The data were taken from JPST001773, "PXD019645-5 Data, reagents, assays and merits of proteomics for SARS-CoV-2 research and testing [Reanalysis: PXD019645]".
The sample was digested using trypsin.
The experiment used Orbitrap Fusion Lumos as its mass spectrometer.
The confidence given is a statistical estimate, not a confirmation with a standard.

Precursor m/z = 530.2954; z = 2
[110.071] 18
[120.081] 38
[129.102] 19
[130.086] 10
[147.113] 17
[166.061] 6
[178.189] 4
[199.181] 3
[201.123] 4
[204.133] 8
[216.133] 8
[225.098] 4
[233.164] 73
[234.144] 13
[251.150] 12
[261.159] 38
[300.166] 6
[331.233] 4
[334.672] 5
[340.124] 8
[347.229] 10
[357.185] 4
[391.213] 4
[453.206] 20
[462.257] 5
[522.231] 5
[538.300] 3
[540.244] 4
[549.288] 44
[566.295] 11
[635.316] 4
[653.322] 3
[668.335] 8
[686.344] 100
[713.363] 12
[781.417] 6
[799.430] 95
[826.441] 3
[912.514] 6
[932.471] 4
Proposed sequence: FIIHSDLSK
Estimated confidence: near certain, 99%
Modified residues: none
Chemical formula: C49H78N12O14
Precursor mass error: +0.2 ppm
Share of listed intensity explained: 90%
Neutral mass: 1058.576 Da
Assignments: y6 = 686.344, y7 = 799.430, a2 = 233.164, y5 = 549.288, b2 = 261.159, imm(F) = 120.081, internal IHSD = 453.206, y1-H2O = 129.102, imm(H) = 110.071, y1 = 147.113, y2 = 234.144, internal IH = 251.150, b6 = 713.363, y3 = 347.229, y1-NH3 = 130.086, y6-H2O = 668.335, internal HSD = 340.124, y2-H2O = 216.133, y8 = 912.514, y7-H2O = 781.417, y6-H2O 2+ = 334.672, y4 = 462.257, internal HS = 225.098, y7-H2O 2+ = 391.213, b6 2+ = 357.185, internal LS = 201.123, b7 = 826.441